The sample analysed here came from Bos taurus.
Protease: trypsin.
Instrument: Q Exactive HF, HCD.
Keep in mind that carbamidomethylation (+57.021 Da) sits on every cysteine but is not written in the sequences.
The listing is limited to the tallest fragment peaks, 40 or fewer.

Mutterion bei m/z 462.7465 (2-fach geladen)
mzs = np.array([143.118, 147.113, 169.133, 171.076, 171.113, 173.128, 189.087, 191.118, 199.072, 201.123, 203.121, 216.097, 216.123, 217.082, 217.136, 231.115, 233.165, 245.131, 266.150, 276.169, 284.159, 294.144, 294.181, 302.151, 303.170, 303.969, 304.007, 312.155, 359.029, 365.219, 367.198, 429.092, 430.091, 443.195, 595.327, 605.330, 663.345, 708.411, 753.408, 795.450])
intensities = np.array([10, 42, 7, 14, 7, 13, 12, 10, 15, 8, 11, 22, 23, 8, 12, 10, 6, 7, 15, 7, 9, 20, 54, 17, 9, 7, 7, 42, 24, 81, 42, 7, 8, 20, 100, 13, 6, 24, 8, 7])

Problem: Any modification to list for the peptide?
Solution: None.

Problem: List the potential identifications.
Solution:
- ESIMVAFK (confidence 0.99)

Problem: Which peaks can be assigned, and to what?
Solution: 147.113 is y1 | 294.181 is y2 | 365.219 is y3 | 595.327 is y5 | 708.411 is y6 | 795.450 is y7 | 217.082 is b2 | 276.169 is y2-H2O | 199.072 is b2-H2O | 312.155 is b3-H2O | 443.195 is b4-H2O | 189.087 is a2 | 143.118 is internal-VA-CO | 171.113 is internal-VA | 173.128 is internal-SI-CO | 201.123 is internal-SI | 203.121 is internal-MV-CO | 217.136 is internal-IM-CO | 231.115 is internal-MV | 245.131 is internal-IM | 302.151 is internal-MVA

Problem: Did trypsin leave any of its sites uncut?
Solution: None present.

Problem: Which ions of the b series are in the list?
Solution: b2.